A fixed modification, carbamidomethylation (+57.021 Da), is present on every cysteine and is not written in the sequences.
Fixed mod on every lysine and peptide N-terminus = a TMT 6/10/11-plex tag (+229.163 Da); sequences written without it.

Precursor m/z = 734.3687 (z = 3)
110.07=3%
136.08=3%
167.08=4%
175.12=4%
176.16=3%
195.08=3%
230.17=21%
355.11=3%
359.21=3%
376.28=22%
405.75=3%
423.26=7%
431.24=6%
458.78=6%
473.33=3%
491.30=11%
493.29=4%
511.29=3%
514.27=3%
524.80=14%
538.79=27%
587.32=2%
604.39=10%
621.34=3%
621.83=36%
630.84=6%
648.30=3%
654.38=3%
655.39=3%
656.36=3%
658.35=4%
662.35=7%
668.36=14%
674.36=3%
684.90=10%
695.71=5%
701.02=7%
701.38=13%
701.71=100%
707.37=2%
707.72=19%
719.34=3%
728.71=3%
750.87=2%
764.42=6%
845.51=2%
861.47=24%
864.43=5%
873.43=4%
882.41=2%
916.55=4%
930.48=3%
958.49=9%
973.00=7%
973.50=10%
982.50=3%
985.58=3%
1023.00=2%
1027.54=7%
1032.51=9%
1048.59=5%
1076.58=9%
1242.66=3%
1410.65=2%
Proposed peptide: EKEACPS(ph)PCLDK
P(correct): 0.99
PTMs: phosphorylation on S7
Elemental formula: C82[13C]12H157N19[15N]3O31PS2
Precursor error: -1.6 ppm
Intensity explained: 60%
Bond coverage: 10 of 11
Protein: FERM, ARHGEF and pleckstrin domain-containing protein 2 (Farp2, Q91VS8)
Taxon: Mus musculus
Order taken from the database: K2-E3
Annotation: 230.17 (cleaved tag), 359.21 (b1), 376.28 (y1), 423.26 (b3²⁺), 431.24 (y5²⁺), 458.78 (b4²⁺), 491.30 (y2), 514.27 (y7-H3PO4²⁺), 538.79 (b5²⁺), 587.32 (b6²⁺), 604.39 (y3), 621.83 (b7-H3PO4²⁺), 701.71 (prec-H3PO4³⁺), 719.34 (b8²⁺), 764.42 (y4), 845.51 (b3), 861.47 (y5), 864.43 (b11-H3PO4²⁺), 916.55 (b4), 1027.54 (y7-H3PO4), 1048.59 (a5), 1076.58 (b5), 1242.66 (b7-H3PO4)

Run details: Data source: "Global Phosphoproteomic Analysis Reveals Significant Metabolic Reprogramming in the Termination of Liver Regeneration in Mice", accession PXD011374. The specimen is from Mus musculus. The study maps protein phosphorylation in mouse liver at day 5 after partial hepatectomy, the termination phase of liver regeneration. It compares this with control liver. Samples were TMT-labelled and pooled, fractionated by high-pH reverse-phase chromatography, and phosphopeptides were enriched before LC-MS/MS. Recorded for this sample: material: liver; extract: phosphopeptides (IMAC enrichment). Protease for the digest: trypsin. Precursors were fragmented using HCD; instrument: Q Exactive Plus.